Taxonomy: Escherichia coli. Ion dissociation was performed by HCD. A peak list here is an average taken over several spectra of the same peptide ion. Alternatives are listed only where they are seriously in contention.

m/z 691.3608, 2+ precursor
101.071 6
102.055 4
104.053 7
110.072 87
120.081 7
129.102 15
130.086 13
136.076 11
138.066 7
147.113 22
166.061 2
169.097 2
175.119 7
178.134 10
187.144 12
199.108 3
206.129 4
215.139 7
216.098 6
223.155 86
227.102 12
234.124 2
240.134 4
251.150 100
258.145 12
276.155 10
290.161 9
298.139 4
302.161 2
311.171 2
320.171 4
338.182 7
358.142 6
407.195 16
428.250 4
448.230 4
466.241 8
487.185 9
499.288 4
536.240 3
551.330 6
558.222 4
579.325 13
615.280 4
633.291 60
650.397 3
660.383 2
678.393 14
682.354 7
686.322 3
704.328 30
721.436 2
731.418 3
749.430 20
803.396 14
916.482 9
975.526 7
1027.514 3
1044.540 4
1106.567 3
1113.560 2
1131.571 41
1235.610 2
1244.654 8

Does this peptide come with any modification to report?
Nope.

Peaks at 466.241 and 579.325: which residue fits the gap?
Between the peaks lies a gap of 113.084, matching leucine or isoleucine (L/I), for which the residue mass is 113.084.

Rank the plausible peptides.
HLSQLVAPEMEK
P(correct): 0.99

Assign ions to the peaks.
- 101.071: Imm-Q
- 102.055: Imm-E
- 104.053: Imm-M
- 110.072: Imm-H
- 129.102: y1-H2O
- 130.086: y1-NH3
- 147.113: y1
- 169.097: internal AP
- 199.108: internal PE-CO
- 216.098: internal SQ
- 223.155: a2
- 227.102: internal PE
- 251.150: b2
- 258.145: y2-H2O
- 276.155: y2
- 298.139: internal APE
- 320.171: b3-H2O
- 338.182: b3
- 358.142: internal PEM
- 407.195: y3
- 428.250: internal SQLV
- 448.230: b4-H2O
- 466.241: b4
- 487.185: internal PEME
- 536.240: y4
- 551.330: a5
- 579.325: b5
- 615.280: y5-H2O
- 633.291: y5
- 650.397: a6
- 660.383: b6-H2O
- 678.393: b6
- 682.354: p-H2O²⁺
- 686.322: y6-H2O
- 704.328: y6
- 721.436: a7
- 731.418: b7-H2O
- 749.430: b7
- 803.396: y7
- 916.482: y8
- 975.526: b9
- 1027.514: y9-NH3
- 1044.540: y9
- 1106.567: b10
- 1113.560: y10-H2O
- 1131.571: y10
- 1235.610: b11
- 1244.654: y11

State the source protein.
7alpha-hydroxysteroid dehydrogenase (hdhA, P0AET8), residues 124 to 135.

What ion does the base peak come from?
m/z 251.150 is labelled b2, which refers to the first 2 residues (HL), charge 1+.